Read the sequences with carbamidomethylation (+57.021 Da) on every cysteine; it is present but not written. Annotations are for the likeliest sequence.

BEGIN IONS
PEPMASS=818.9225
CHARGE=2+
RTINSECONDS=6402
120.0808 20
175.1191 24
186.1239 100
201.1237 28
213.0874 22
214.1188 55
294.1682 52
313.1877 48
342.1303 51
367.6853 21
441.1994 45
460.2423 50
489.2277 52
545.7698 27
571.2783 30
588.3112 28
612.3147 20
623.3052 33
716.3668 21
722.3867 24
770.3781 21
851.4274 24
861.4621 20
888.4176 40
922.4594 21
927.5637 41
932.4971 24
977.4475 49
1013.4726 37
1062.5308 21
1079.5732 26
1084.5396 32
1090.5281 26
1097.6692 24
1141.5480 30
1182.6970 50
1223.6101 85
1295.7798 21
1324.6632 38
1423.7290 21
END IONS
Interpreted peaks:
* 186.1239 = a2+
* 1223.6101 = y10+
* 214.1188 = b2+
* 460.2423 = y4+
* 313.1877 = b3+
* 1324.6632 = y11+
* 1013.4726 = y8+
* 623.3052 = y5+
* 1423.7290 = y12+
* 770.3781 = y6+
* 120.0808 = Imm-F
* 612.3147 = y10++
Suggested sequence: NVVTPLGWFYPSEK
Certainty: confident, 99%
Molecular formula: C79H113N17O21
Error: +0.5 ppm
Explained intensity: 38%
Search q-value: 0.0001
From protein: Conserved protein (Rv1059, O53407)
Position in protein: 95-108
Protein's organism: Mycobacterium tuberculosis
Neutral mass: 1635.830 Da
Residues whose order the peaks leave open: N1-V2, P5-L6, G7-W8, P11-K14

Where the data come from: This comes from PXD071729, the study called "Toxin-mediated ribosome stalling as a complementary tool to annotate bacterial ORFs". Biological source: Mycobacterium tuberculosis H37Rv. Digestion: trypsin. Spectra from Orbitrap Eclipse.